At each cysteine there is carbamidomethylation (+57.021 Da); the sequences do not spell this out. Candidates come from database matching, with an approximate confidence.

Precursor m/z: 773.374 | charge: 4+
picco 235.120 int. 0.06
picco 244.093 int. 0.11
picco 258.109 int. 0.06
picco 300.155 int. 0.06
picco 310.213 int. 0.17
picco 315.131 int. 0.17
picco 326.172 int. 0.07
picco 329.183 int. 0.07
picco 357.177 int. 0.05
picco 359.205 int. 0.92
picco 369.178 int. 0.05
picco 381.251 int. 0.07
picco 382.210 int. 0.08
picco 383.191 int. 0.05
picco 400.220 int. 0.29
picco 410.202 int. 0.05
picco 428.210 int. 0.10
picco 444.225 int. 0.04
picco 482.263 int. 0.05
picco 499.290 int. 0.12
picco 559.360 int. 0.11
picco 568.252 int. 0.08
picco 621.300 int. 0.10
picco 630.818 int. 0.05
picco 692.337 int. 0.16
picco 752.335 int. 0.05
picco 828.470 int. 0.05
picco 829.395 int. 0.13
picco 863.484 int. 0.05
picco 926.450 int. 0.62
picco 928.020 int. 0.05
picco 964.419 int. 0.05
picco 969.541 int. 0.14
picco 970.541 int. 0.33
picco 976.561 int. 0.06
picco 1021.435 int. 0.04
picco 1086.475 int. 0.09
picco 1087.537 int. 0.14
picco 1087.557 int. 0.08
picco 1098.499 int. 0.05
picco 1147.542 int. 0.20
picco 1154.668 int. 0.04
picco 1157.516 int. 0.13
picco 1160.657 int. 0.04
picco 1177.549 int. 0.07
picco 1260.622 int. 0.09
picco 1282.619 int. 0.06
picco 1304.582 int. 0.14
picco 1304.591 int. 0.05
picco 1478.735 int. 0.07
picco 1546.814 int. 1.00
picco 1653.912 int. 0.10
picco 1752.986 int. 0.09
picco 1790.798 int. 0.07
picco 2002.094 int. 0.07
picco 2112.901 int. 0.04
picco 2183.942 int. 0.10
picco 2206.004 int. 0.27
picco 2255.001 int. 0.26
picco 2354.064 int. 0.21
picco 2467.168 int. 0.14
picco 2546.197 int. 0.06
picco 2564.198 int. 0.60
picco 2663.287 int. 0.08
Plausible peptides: {"AGEGIVPLVAAANHDEELFACPHAFDPSR": "99%"}
Elemental formula: C136H204N38O43S | Calculated mass: 3089.4665 Da | Matched intensity: 60% | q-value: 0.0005 | Neutral mass: 3089.467 Da | Order taken from the database: A1-E3, D15-L18, F25-D26, P27-R29
Annotated peaks: 235.120 = internal PH, 244.093 = internal GEG, 258.109 = b3, 300.155 = internal EGI, 310.213 = internal IVP, 315.131 = b4, 357.177 = internal GEGI, 359.205 = y3, 381.251 = internal PLVA, 400.220 = a5, 410.202 = b5-H2O, 428.210 = b5, 568.252 = internal PHAFD, 621.300 = y5, 692.337 = y6, 752.335 = y20+++, 829.395 = y7, 926.450 = y8, 964.419 = y16++, 1021.435 = y17++, 1086.475 = y9, 1157.516 = y10, 1177.549 = y21++, 1282.619 = y23++, 1304.582 = y11, 1790.798 = y15, 2112.901 = y18, 2183.942 = y19, 2255.001 = y20, 2354.064 = y21, 2467.168 = y22, 2546.197 = y23-H2O, 2564.198 = y23, 2663.287 = y24

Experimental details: Sampled organism(s): Streptomyces rimosus subsp. rimosus. Recorded for this sample: material: cells. The digestion used trypsin. For these measurements the instrument was Q Exactive HF. Where isotope peaks gave a fragment's charge, it was converted to its singly charged m/z.